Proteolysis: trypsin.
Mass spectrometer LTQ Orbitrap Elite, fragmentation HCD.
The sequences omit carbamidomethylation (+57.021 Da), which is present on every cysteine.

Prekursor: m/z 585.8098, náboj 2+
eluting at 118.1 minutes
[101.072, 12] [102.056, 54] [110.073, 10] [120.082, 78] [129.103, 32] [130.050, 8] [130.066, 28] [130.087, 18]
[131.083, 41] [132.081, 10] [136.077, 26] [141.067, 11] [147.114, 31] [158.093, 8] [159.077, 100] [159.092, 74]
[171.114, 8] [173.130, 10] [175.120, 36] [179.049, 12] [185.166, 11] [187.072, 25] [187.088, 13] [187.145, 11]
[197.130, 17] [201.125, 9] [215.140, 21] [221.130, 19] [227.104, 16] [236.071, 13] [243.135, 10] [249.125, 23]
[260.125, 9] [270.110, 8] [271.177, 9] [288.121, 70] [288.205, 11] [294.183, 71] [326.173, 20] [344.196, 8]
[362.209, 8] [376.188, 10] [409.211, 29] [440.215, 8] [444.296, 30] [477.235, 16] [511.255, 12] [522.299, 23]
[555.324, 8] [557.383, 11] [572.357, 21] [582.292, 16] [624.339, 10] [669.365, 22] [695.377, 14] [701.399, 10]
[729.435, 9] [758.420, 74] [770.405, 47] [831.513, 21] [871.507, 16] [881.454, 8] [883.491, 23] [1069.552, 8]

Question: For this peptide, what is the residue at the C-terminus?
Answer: Lysine (K)

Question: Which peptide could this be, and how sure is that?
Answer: TGEITFLDFK
Confidence: 99%

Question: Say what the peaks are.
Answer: immonium E (102.056) | immonium F (120.082) | y1-H2O (129.103) | y1-NH3 (130.087) | a2 (131.083) | b2-H2O (141.067) | y1 (147.114) | b2 (159.077) | internal GE (187.072) | internal IT-CO (187.145) | internal IT-H2O (197.130) | internal IT (215.140) | internal TF-CO (221.130) | internal EI (243.135) | internal TF (249.125) | a3 (260.125) | b3-H2O (270.110) | b3 (288.121) | y2 (294.183) | internal ITF-H2O (344.196) | internal ITF (362.209) | internal FLD (376.188) | y3 (409.211) | internal TFLD (477.235) | y4 (522.299) | y5 (669.365) | y7 (883.491)
Probably co-isolated: IPEVNAAWLGEQGVIR/3 at m/z 584.66, with y1 (175.120) | y2 (288.205) | y4 (444.296) | y5 (572.357) | b6 (624.339) | b7 (695.377) | y6 (701.399) | y7 (758.420) | y8 (871.507) | b8 (881.454)